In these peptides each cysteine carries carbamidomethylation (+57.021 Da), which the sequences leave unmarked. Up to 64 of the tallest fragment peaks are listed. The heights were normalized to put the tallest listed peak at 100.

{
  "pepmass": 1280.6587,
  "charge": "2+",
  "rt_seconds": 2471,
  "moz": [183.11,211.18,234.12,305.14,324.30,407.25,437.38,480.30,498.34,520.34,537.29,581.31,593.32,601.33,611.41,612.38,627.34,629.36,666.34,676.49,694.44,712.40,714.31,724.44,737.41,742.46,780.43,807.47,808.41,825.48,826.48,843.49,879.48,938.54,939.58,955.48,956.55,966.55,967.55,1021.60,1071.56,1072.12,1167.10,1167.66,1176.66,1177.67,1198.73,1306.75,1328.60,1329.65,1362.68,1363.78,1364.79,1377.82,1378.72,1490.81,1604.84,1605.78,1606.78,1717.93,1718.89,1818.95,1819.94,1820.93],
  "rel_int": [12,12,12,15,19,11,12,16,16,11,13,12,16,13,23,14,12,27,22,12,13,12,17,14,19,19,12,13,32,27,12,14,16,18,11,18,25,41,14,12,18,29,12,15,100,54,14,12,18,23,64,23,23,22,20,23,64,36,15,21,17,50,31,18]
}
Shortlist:
* IMSSPLITINQGEPISAAAETMASK (99%)
Modifications: none; Molecular formula: C109H186N28O38S2; Mass error: +4.1 ppm; Share of listed intensity explained: 68%; Bond coverage: 16 of 24; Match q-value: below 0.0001; Observed mass: 2559.303 Da
Peak annotations: 234.12 [y(2)]; 305.14 [y(3)]; 537.29 [y(5)]; 666.34 [y(6)]; 737.41 [y(7)]; 808.41 [y(8)]; 879.48 [y(9)]; 966.55 [y(10)]; 1176.66 [y(12)]; 1362.68 [y(14)]; 1490.81 [y(15)]; 1604.84 [y(16)]; 1717.93 [y(17)]; 1818.95 [y(18)]; 1071.56 [y(21)++]; 629.36 [b(6)]; 742.46 [b(7)]; 843.49 [b(8)]; 956.55 [b(9)]; 1198.73 [b(11)]; 520.34 [y(5)-NH3]; 498.34 [b(5)-H2O]; 611.41 [b(6)-H2O]; 724.44 [b(7)-H2O]; 825.48 [b(8)-H2O]; 938.54 [b(9)-H2O]; 601.33 [a(6)]; 826.48 [b(8)-H2O isotope]; 939.58 [b(9)-H2O isotope]; 967.55 [y(10) isotope]; 1177.67 [y(12) isotope]; 1363.78 [y(14) isotope]; 1605.78 [y(16) isotope]; 1718.89 [y(17) isotope]; 1819.94 [y(18) isotope]

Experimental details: The sample was taken from Nitrosopumilus maritimus SCM1. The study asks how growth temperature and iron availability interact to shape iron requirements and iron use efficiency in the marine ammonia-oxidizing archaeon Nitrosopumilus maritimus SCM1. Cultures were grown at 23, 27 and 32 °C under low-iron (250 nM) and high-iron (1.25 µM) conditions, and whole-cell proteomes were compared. The sample: strain: SCM1; material: whole cells; medium: trace metal clean medium with 1 mM ammonia. Proteins were subjected to digestion with trypsin. Note that the instrument was Orbitrap Fusion. Expect fragment mass errors of up to 0.5 m/z.